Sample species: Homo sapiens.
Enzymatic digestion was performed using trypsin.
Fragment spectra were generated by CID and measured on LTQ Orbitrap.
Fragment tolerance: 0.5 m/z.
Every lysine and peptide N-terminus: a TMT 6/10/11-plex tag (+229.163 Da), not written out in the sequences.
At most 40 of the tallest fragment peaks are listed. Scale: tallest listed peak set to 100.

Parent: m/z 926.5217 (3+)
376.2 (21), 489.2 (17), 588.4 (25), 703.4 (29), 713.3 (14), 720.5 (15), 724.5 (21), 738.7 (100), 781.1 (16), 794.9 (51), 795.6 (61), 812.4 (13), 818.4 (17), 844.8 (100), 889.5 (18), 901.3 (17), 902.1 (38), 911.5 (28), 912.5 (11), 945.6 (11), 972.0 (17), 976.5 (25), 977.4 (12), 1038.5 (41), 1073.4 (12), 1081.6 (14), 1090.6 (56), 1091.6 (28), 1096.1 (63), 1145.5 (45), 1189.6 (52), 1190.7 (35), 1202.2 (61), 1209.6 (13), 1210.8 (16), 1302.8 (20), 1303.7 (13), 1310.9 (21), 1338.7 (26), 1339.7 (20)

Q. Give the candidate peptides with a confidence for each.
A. QQVQVVGLQEHLVNSADDVIK (99%)

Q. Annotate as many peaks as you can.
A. 376.2 is y1, 489.2 is y2 or y7++, 588.4 is y3, 703.4 is y4, 713.3 is b4, 720.5 is y11++, 738.7 is b11++, 794.9 is b12++, 812.4 is b5, 818.4 is y5, 844.8 is b13++, 889.5 is y6, 911.5 is b6, 912.5 is b6 M+1, 972.0 is b16-NH3++ or b16-H2O++, 976.5 is y7, 977.4 is y7 M+1, 1038.5 is b17++, 1073.4 is y8-NH3, 1081.6 is b8, 1090.6 is y8, 1091.6 is y8 M+1, 1096.1 is b18++, 1145.5 is b19++, 1189.6 is y9, 1190.7 is y9 M+1, 1209.6 is b9, 1210.8 is y20++, 1302.8 is y10, 1303.7 is y10 M+1, 1338.7 is b10, 1339.7 is b10 M+1

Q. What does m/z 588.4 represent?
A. At m/z 588.4: y3, corresponding to the last 3 residues (VIK), charge 1+.

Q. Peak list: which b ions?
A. b4, b5, b6, b8, b9, b10, b11, b12, b13, b17, b18 and b19.

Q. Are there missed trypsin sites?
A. No, none.

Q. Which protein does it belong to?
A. Kinesin-like protein KIF2C (KIF2C, Q99661), residues 427 to 447.